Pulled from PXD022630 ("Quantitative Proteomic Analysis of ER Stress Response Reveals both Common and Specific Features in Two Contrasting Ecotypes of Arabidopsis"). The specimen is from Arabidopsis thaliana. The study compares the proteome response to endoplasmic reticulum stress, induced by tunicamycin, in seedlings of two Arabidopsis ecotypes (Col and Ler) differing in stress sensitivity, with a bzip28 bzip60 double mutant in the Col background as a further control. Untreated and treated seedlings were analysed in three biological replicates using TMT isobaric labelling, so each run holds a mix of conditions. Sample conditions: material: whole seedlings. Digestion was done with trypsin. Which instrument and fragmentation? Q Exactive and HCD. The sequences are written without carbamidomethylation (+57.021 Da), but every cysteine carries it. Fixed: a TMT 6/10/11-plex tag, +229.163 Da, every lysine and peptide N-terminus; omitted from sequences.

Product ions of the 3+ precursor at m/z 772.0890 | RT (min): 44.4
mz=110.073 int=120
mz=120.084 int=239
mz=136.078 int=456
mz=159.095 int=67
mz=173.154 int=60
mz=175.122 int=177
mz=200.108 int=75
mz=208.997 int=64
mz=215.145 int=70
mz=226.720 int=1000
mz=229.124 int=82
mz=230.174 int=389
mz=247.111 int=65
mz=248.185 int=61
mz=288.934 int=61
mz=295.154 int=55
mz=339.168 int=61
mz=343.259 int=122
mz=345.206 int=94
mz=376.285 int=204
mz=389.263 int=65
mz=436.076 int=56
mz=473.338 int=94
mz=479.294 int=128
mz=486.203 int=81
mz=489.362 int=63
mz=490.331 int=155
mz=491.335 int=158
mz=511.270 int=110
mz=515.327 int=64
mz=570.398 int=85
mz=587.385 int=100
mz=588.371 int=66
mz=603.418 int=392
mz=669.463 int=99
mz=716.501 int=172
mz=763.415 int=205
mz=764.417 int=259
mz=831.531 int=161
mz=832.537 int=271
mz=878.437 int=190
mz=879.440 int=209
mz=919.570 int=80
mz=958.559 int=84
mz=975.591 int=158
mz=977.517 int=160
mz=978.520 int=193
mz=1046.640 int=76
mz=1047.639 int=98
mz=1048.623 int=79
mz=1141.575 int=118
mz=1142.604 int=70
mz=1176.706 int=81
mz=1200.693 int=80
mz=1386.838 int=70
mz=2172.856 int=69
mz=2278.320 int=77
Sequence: LFLLDSGAQYVDGTTDITR, probability 99%
PTMs: only the fixed ones
Molecular formula: C100[13C]4H165N24[15N]O34
Calculated mass: 2313.2055 Da
Matched intensity: 44%
Bonds covered: 12 of 18
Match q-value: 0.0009
Neutral mass: 2313.245 Da
Stretches of unproven order: S6-G7, Q9-Y10, G13-D16, I17-T18
Ions assigned:
imm F 120.08
imm Y 136.08
y1 175.12
intact tag 230.17
b1 343.26
y3 389.26
b2 490.33
b3 603.42
b4 716.50
y7 763.42
b5 831.53
y8 878.44
y8 iso1 879.44
b7 975.59
y9 977.52
y9 iso1 978.52
b8 1046.64
b8 iso1 1047.64